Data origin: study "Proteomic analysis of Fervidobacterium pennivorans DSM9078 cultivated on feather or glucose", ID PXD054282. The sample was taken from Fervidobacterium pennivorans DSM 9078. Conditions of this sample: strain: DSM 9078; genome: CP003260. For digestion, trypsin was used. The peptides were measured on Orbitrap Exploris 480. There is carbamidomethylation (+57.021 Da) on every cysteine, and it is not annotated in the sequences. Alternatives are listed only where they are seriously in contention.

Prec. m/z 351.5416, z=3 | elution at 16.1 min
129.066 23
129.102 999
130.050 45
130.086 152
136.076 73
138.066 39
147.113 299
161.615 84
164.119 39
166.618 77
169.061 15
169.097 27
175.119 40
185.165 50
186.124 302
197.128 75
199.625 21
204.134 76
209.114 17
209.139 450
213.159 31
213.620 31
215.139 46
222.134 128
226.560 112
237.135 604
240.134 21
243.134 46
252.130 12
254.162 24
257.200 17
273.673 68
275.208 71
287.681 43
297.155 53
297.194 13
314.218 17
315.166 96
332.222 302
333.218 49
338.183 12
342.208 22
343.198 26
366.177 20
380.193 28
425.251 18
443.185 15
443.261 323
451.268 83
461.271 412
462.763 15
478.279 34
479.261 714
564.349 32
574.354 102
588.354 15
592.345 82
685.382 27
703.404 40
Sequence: HVIEIEGKK
Confidence in the match: 99%
Modified residues: none; Formula: C47H81N13O14; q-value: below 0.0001; Neutral mass: 1051.603 Da
Identified fragments:
129.066 23 ?
129.102 999 y1-H2O
130.050 45 ?
130.086 152 y1-NH3
136.076 73 ?
138.066 39 ?
147.113 299 y1
161.615 84 ?
164.119 39 ?
166.618 77 y3^2+
169.061 15 ?
169.097 27 ?
175.119 40 ?
185.165 50 int. VI-CO
186.124 302 int. GK
197.128 75 ?
199.625 21 ?
204.134 76 ?
209.114 17 ?
209.139 450 a2
213.159 31 int. VI
213.620 31 ?
215.139 46 int. IE-CO
222.134 128 y4-H2O^2+
226.560 112 ?
237.135 604 b2
240.134 21 b4^2+
243.134 46 int. IE
252.130 12 ?
254.162 24 ?
257.200 17 ?
273.673 68 ?
275.208 71 y2
287.681 43 y5^2+
297.155 53 int. EGK-H2O
297.194 13 ?
314.218 17 y3-H2O
315.166 96 int. EGK
332.222 302 ?
333.218 49 ?
338.183 12 ?
342.208 22 ?
343.198 26 y6-H2O^2+
366.177 20 ?
380.193 28 ?
425.251 18 ?
443.185 15 ?
443.261 323 y4-H2O
451.268 83 a4
461.271 412 y4
462.763 15 ?
478.279 34 ?
479.261 714 b4
564.349 32 a5
574.354 102 y5
588.354 15 ?
592.345 82 b5
685.382 27 y6-H2O
703.404 40 y6